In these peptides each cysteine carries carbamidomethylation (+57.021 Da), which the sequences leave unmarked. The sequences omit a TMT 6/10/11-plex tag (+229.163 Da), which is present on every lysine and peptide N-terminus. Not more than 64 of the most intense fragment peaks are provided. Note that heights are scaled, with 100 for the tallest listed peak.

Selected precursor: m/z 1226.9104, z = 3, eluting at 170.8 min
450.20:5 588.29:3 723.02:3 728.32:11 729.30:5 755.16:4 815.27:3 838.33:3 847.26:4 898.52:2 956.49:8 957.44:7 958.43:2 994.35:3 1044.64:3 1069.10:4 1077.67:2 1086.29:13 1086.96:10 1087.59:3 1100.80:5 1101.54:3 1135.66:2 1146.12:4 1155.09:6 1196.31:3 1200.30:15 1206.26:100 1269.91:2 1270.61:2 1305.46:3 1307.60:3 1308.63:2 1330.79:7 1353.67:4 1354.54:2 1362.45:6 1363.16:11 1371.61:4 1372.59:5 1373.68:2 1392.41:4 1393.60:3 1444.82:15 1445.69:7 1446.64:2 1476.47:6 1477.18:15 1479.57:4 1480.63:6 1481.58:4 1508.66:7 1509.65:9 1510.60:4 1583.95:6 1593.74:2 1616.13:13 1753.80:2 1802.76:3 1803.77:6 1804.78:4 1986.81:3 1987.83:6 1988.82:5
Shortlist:
* SAAEM(ox)YGSVTEHPSPSPLLSSSFDLDYDFQR	90%
Mods: oxidation on M5 | Calculated mass: 3677.7035 Da | Matched intensity: 23% | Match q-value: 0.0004 | Order taken from the database: S1-E4, M5-Y6, G7-V9, T10-E11, P13-S14, P15-S16, P17-L19, S22-D24, L25-D26, Y27-D28, F29-R31
Ion assignments: 450.20 = y3 +FQR, 728.32 = y5 +YD, 956.49 = y7 +LD, 1305.46 = y10 +SFD, 1392.41 = y11 +S, 1479.57 = y12 +S, 1802.76 = y15 +PLL, 1986.81 = y17 +PS, 1086.29 = y19^2 +PS, 1269.91 = y22^2 +TEH, 588.29 = b4, 898.52 = b6 +M(ox)Y, 1371.61 = b11, 1508.66 = b12 +H, 1100.80 = b19^2, 1476.47 = b26^2, 1480.63 = a12, 729.30 = y5 isotope, 1393.60 = y11 isotope

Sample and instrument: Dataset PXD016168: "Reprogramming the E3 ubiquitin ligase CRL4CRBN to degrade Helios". Origin (species): Homo sapiens. Sample conditions: run type: fraction series; strain: Jurkat; material: cells; health: T-cell acute lymphoblastic leukemia cell line; time: 4 hours; tmt channels: vehicle (DMSO) x3, ALV1 1 µM, ALV2 1 µM; fraction: 6. Proteins were digested with trypsin. Instrument used: Orbitrap Fusion Lumos. Fragmentation used: CID. Fragment masses are of low resolution, good to about 0.5 m/z.